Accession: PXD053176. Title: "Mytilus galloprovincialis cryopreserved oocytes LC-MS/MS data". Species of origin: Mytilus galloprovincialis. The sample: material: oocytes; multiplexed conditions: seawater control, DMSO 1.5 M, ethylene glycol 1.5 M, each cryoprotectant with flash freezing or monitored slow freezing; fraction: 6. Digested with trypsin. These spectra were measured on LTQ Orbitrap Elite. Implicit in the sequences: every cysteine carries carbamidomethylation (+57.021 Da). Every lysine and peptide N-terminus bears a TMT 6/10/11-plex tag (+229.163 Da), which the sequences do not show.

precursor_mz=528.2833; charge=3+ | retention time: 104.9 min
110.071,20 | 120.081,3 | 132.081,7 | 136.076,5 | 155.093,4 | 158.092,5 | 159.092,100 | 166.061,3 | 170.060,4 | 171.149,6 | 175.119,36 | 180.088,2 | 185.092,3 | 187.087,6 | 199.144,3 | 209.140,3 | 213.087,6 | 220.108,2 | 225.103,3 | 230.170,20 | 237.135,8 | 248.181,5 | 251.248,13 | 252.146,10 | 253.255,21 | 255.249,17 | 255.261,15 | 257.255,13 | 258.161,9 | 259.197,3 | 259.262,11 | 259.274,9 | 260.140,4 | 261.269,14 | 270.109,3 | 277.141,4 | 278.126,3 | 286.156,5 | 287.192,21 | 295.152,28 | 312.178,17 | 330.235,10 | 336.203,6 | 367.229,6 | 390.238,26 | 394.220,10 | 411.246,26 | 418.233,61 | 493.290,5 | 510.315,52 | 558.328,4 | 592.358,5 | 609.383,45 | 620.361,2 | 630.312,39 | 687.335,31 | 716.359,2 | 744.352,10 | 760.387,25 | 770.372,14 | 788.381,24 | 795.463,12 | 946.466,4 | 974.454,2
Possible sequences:
* GMPDGTWVVVHR	99%
Mods: only the fixed ones; Formula: C68[13C]4H112N19[15N]O18S; Mass error: -0.5 ppm; Explained intensity: 76%; From protein: Copine-3 (MGAL_10B054994, A0A8B6HA48); Species: Mytilus galloprovincialis; Order not shown by the fragments: P3-D4
What each peak is:
m/z 175.12: y_1
m/z 312.18: y_2
m/z 411.25: y_3
m/z 510.32: y_4
m/z 609.38: y_5
m/z 795.46: y_6
m/z 287.19: b_1
m/z 418.23: b_2
m/z 630.31: b_4
m/z 687.34: b_5
m/z 788.38: b_6
m/z 974.45: b_7
m/z 158.09: y_1-NH3
m/z 295.15: y_2-NH3
m/z 394.22: y_3-NH3
m/z 493.29: y_4-NH3
m/z 592.36: y_5-NH3
m/z 770.37: b_6-H2O
m/z 259.20: a_1
m/z 390.24: a_2
m/z 760.39: a_6
m/z 946.47: a_7
m/z 171.15: internal VV-CO
m/z 185.09: internal PD-CO
m/z 199.14: internal VV
m/z 209.14: internal VH-CO
m/z 213.09: internal PD
m/z 237.14: internal VH
m/z 258.16: internal WV-CO
m/z 270.11: internal PDG
m/z 286.16: internal WV
m/z 336.20: internal VVH
m/z 110.07: immonium H
m/z 159.09: immonium W
m/z 230.17: tag ion